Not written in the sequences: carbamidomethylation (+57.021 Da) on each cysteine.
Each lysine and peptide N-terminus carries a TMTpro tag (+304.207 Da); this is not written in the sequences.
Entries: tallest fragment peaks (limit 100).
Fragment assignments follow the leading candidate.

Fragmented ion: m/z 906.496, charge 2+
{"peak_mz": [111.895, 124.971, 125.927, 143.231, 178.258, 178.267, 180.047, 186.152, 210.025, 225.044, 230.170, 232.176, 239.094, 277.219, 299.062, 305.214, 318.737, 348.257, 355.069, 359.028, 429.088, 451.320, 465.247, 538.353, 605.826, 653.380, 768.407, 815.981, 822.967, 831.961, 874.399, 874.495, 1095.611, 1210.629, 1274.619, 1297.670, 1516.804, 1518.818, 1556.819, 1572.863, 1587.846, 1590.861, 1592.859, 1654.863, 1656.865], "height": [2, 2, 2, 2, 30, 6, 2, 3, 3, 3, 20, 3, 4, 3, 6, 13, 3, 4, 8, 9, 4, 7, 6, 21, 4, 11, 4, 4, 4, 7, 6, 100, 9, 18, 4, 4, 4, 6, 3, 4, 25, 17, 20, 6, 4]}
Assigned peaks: y1 +K (451.320), y2 +S (538.353), y3 +D (653.380), y4 +D (768.407), b1 +C (465.247), b4-CH4SO (1095.611), b6-CH4SO (1297.670), p-CH4SO^2 (874.495), cleaved tag (305.214)
Top hit: CM(ox)KDDSK
Confidence in the match: good
Monoisotopic mass: 1810.9739 Da
Protein: Troponin C, slow skeletal and cardiac muscles (Tnnc1, P19123)
Neutral mass: 1810.977 Da
Order not shown by the fragments: M2-K3

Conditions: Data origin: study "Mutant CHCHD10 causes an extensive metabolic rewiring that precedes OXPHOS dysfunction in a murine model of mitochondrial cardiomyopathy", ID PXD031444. The sample derives from Mus musculus. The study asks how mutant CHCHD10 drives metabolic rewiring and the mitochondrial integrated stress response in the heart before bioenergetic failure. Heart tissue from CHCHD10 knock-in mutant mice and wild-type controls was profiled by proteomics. Sample details: material: heart. Proteins were proteolysed with trypsin. The measurements used Orbitrap Fusion Lumos as the mass spectrometer and HCD for fragmentation.